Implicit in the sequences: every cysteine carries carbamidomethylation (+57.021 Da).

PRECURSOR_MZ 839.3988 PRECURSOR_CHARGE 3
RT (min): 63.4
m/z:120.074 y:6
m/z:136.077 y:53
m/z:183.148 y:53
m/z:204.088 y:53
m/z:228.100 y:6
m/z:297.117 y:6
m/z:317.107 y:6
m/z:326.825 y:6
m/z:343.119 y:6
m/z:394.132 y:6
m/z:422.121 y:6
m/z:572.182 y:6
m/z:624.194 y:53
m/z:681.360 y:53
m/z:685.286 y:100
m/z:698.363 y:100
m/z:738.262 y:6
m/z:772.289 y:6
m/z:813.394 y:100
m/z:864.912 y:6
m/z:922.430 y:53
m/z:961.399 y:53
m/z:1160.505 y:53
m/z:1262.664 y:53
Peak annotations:
mz,ion
698.36,y5
813.39,y6
228.10,b3
343.12,b4
572.18,b6
685.29,b7
772.29,b8
681.36,y5-NH3
136.08,Imm-Y
Best hit: [Delta:H(2)C(2)]-SGGDDNLSPLDGTTTVFDNVYFR [very low]
Precursor neutral mass: 2515.175 Da

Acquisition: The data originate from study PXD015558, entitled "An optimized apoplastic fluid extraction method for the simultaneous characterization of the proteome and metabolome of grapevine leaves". Organism: Vitis vinifera. Apoplastic fluid from vacuum-infiltrated leaves; proteins precipitated with ammonium acetate in methanol, separated by 1D gel into two fractions, in-gel trypsin digestion; nanoLC425 Eksigent coupled to a TripleTOF 6600, search against NCBI Vitis vinifera. Sample conditions: material: leaf apoplastic fluid; extract: apoplastic proteins, methanol/ammonium acetate precipitated, in-gel trypsin digest. For digestion, trypsin was used. These spectra were measured on TripleTOF 6600.